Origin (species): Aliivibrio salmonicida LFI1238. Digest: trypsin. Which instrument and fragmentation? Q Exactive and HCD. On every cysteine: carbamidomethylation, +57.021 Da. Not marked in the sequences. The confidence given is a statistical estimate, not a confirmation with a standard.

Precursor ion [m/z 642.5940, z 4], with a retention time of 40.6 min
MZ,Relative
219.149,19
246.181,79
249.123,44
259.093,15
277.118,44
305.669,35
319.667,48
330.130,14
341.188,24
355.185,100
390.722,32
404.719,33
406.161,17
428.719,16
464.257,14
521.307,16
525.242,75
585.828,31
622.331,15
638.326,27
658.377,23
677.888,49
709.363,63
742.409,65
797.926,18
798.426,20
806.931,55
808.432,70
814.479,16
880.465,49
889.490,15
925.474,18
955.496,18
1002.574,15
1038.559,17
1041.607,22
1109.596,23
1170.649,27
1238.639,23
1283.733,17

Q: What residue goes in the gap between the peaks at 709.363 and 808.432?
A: The spacing comes out at 99.069. That corresponds to valine (V), residue mass 99.068.

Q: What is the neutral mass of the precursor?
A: Subtract 1.00728 from the m/z and multiply the result by 4: 2566.347 Da.

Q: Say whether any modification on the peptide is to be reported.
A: No, none to report.

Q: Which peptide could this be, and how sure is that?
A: SGKDHLAVFEEALENIRPSVEVK (99%)

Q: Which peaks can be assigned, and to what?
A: 246.18 = y(2), 249.12 = internal FE-CO, 259.09 = internal EE, 277.12 = internal FE, 319.67 = b(6)++, 330.13 = internal EEA, 355.19 = b(7)++, 404.72 = b(8)++, 406.16 = internal FEE, 521.31 = y(9)++, 525.24 = b(5), 585.83 = y(10)++, 638.33 = b(6), 658.38 = y(6), 677.89 = y(12)++, 709.36 = b(7), 742.41 = y(13)++, 797.93 = y(14)-H2O++, 798.43 = y(14)-H2O++ iso1, 806.93 = y(14)++, 808.43 = b(8), 814.48 = y(7), 880.47 = y(15)++, 955.50 = b(9), 1041.61 = y(9), 1170.65 = y(10), 1283.73 = y(11)

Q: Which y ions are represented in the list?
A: y2, y6, y7, y9, y10, y11, y12, y13, y14 and y15.